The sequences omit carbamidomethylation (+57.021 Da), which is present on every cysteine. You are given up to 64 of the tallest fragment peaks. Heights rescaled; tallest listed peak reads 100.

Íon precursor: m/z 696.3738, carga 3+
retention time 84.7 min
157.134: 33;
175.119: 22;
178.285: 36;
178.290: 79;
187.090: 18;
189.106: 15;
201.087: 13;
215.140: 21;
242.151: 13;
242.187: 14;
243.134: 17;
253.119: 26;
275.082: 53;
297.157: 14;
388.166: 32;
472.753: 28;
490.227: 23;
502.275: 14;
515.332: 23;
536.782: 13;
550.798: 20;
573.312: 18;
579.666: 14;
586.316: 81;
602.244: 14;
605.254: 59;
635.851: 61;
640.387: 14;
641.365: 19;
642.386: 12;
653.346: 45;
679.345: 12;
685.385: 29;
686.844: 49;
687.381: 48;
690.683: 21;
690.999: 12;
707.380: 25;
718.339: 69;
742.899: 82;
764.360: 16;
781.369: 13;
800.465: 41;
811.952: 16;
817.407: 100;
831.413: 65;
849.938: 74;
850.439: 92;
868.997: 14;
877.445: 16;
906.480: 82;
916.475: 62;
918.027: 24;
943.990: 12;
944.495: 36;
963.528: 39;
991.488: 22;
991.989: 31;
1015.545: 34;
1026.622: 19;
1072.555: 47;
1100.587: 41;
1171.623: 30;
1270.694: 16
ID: [Gln->pyro-Glu]-QNHINLGAIQVVVLDEADR
Confidence in the match: high
Runners-up: none found
Modified residues: cyclisation to pyroglutamate on the N-terminus
Molecular formula: C90H147N27O30
Backbone bonds with an ion: 9 of 18
Precursor neutral mass: 2086.100 Da
Order not shown by the fragments: Q1-A8, E16-D18
Peak assignments:
| m/z | ion |
|---|---|
| 817.407 | y7 |
| 586.316 | b11++ |
| 718.339 | y6 |
| 831.413 | b8 |
| 916.475 | y8 |
| 635.851 | b12++ |
| 605.254 | y5 |
| 1072.555 | b10 |
| 944.495 | b9 |
| 1015.545 | y9 |
| 1171.623 | b11 |
| 685.385 | b13++ |
| 472.753 | b9++ |
| 490.227 | y4 |
| 175.119 | y1 |
| 1270.694 | b12 |
| 242.151 | int(LGA) |
| 536.782 | b10++ |

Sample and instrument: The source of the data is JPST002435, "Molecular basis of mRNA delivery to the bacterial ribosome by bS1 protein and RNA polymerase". The sample comes from Escherichia coli. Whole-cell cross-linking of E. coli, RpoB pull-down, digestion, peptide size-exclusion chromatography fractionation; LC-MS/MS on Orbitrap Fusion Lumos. Enzymatic digestion was performed using trypsin. The mass spectrometer used was Orbitrap Fusion Lumos, with HCD as the fragmentation method.